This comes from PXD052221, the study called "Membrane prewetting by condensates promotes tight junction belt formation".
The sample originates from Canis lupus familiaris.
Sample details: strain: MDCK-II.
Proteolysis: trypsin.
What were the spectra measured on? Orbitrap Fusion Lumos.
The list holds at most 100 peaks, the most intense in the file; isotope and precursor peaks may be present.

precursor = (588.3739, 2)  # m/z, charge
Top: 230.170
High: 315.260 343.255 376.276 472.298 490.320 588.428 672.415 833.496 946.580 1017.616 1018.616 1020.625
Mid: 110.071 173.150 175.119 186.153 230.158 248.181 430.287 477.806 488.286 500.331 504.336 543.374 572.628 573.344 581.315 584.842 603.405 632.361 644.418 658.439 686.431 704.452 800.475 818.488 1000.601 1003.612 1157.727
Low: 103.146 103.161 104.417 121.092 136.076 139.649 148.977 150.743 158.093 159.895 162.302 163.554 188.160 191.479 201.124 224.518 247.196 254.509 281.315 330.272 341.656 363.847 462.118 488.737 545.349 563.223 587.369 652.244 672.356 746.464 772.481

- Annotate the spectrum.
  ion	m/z
whole tag	230.170
y1	376.276
y6	833.496
b1	343.255
y3	490.320
a1	315.260
b2	472.298
y5	704.452
b6	800.475
y4	603.405
b3	573.344
b4	686.431
a4	658.439
a6	772.481
a3	545.349

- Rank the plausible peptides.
  [+229.1629]-LETIGGK[+229.1629] [85%]

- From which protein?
  Periostin (A0A8C0QIV2), residues 449 to 455 (not unique: other genes encoding it, 4).